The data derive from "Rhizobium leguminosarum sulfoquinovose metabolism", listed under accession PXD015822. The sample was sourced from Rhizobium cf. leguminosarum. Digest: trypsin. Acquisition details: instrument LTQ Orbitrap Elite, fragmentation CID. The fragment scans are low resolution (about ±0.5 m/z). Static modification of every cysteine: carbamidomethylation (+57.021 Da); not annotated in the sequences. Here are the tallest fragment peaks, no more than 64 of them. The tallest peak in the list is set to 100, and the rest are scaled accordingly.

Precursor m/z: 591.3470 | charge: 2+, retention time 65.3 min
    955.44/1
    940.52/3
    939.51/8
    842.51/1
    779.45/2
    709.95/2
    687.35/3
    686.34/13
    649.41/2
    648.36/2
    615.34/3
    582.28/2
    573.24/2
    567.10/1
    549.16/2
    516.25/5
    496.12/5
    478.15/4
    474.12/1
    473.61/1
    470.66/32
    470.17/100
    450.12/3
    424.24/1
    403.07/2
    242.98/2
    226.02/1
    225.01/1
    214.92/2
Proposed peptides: {"ELPGVAVLNAAK": "99%"}
PTMs: none | Calculated monoisotopic mass: 1180.6816 Da | Explained intensity: 72% | Bond coverage: 5 of 11 | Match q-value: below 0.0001
What each peak is: 403.07 -> y4, 516.25 -> y5, 615.34 -> y6, 686.34 -> y7, 939.51 -> y10, 470.17 -> y10++, 496.12 -> b5, 779.45 -> b8, 478.15 -> b5-H2O, 687.35 -> y7 isotope, 940.52 -> y10 isotope